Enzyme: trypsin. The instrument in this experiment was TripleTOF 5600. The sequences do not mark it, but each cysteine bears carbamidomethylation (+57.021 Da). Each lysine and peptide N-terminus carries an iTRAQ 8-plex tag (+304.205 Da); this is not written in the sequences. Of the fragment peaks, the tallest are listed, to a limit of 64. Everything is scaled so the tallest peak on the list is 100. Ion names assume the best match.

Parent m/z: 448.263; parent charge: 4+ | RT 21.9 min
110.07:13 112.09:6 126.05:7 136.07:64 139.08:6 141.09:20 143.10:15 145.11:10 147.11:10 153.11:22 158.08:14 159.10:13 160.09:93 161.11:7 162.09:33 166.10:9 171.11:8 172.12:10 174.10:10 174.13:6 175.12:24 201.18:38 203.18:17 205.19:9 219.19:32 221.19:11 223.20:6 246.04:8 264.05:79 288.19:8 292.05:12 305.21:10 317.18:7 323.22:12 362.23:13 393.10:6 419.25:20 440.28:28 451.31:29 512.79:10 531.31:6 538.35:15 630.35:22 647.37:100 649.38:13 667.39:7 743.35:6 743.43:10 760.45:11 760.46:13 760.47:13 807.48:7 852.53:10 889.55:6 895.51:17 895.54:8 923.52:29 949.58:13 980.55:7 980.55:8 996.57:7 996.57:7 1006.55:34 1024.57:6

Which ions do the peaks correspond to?
ion	m/z
y1	451.31
y2	538.35
y3	667.39
b3	647.37
b4	760.46
b5	923.52
b6	1024.57
b6++	512.79
y3-H2O	649.38
b3-NH3	630.35
b4-NH3	743.43
b6-H2O	1006.55
a6	996.57
precursor++	895.51
Imm-R-NH3	112.09
Imm-Y	136.07

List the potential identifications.
RADLYTVESK [high]